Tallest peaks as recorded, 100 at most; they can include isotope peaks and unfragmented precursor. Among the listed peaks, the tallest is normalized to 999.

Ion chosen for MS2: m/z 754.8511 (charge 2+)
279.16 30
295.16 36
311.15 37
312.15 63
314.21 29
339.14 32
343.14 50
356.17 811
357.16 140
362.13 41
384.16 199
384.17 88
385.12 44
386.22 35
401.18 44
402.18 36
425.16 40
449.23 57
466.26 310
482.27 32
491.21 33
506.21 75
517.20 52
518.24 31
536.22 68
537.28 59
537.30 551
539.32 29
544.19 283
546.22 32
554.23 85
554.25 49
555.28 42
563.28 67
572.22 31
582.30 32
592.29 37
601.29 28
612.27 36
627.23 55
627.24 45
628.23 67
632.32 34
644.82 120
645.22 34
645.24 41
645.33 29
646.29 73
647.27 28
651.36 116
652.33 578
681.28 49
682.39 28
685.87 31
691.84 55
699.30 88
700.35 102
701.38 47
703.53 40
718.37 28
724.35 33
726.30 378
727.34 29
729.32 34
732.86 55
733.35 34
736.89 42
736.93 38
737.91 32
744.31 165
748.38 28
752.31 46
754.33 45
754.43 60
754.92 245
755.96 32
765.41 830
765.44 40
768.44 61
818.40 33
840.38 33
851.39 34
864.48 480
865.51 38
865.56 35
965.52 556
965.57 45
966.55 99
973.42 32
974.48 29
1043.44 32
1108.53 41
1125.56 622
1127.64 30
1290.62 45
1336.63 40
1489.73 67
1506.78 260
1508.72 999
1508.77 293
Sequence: [Carbamidomethyl]-YYC[Carbamidomethyl]TVIDAPGHR (confidence 0.85)
Modified residues: carbamidomethylation on the N-terminus and carbamidomethylation on C3 | Elemental formula: C66H97N19O20S | Precursor mass error: -0.1 ppm | Intensity explained: 59% | Bond coverage: 8 of 11 | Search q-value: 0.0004 | Residues whose order the peaks leave open: P9-R12
Peak labels:
295.16,y2-NH3
356.17,a2
384.16,b2
449.23,y4-NH3
466.26,y4
537.28,y5
544.19,b3
563.28,y10^2
627.23,b4-H2O
644.82,y11^2
645.24,b4
645.33,y11^2 iso1
652.33,y6
726.30,b5-H2O
744.31,b5
748.38,y7-NH3
765.41,y7
864.48,y8
965.52,y9
1043.44,b8
1108.53,y10-NH3
1125.56,y10
1508.72,precursor

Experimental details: The sample was prepared from Arabidopsis thaliana. Conditions of this sample: material: seedlings; time: 10 days; extract: anti-GFP immunoprecipitation. Proteolytic enzyme: trypsin. Acquisition: CID on timsTOF Pro.